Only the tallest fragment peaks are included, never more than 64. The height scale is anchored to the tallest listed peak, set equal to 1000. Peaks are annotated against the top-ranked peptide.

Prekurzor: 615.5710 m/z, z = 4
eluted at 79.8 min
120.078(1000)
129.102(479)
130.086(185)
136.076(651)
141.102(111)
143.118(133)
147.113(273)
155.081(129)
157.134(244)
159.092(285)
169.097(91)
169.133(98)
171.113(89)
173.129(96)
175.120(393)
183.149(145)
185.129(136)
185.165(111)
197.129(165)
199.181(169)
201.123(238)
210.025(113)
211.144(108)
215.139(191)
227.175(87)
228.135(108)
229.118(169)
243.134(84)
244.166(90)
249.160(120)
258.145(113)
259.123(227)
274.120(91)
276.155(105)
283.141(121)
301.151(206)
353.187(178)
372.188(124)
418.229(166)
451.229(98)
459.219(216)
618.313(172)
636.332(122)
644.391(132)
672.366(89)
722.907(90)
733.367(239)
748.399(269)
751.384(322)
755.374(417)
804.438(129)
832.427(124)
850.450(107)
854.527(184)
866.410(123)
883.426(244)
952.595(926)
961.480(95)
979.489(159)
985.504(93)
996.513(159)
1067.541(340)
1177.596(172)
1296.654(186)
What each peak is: y1-H2O = 129.10, y1-NH3 = 130.09, y1 = 147.11, y2-H2O = 258.15, y2 = 276.16, internal ATQ-H2O = 283.14, internal ATQ = 301.15, internal ATQA = 372.19, y4 = 418.23, y6 = 618.31, b7-H2O = 733.37, b7 = 751.38, y7 = 755.37, b8-H2O = 832.43, b8 = 850.45, y8-NH3 = 866.41, y8 = 883.43, b9-H2O = 961.48, b9 = 979.49, y9 = 996.51, y10 = 1067.54, y11-H2O = 1177.60, y12 = 1296.65
What it could be: {"EGHKDALVELATQALQHAEAAEK": "99%"}
Mass error: +3.9 ppm
Protein match: Metal-binding protein SmbP (smbP_1, A0A564ZH18)
Precursor neutral mass: 2458.255 Da
Order taken from the database: E1-L7, L10-A11, T12-Q13, A18-E19

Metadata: Sampled organism(s): Candidatus Methylomirabilis lanthanidiphila. Experimental condition: material: enriched S-layer patches from bioreactor enrichment culture; medium: nitrite mineral medium with methane; extract: S-layer enrichment (SDS boiling, ultracentrifugation). Enzyme: trypsin. Acquisition was done on Q Exactive.